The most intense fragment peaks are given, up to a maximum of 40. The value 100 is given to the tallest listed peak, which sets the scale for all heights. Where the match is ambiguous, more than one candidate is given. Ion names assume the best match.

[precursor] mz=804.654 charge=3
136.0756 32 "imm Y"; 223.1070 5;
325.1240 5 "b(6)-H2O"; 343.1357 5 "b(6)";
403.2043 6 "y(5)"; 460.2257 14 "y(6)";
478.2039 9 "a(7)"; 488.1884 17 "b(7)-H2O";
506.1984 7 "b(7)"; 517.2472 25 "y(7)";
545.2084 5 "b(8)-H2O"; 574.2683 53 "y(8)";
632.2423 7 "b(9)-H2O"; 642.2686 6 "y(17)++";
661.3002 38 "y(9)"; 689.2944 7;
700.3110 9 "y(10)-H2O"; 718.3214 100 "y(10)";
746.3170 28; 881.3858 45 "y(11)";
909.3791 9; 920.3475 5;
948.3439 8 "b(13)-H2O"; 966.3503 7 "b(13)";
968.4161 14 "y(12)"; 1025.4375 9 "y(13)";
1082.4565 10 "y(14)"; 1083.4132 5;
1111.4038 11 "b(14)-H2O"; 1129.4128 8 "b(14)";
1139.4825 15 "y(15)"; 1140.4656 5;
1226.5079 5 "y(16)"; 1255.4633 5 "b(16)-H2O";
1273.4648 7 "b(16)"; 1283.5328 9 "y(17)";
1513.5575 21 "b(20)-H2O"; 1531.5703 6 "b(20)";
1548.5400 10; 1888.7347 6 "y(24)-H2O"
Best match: GGGGGGYGSGGS[Formyl]SYGSGGGSYGSGGGGGGGR
Confidence in the match: 0.40
Other possibilities: GGGGGGYGSGGSS[Formyl]YGSGGGSYGSGGGGGGGR (confidence 0.40); GGGGGGYGS[Formyl]GGSSYGSGGGSYGSGGGGGGGR (confidence 0.05)
Too few site-determining ions to place the modification firmly.
Protein match: Keratin, type II cytoskeletal 1 (KRT1, P04264); Taxon: Homo sapiens

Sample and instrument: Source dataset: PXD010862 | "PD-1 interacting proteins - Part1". This one is from Mus musculus. The digestion used trypsin. Data were collected on Orbitrap Fusion Lumos. The peak lists were processed by MaxQuant, which moves fragments of known charge to their 1+ m/z.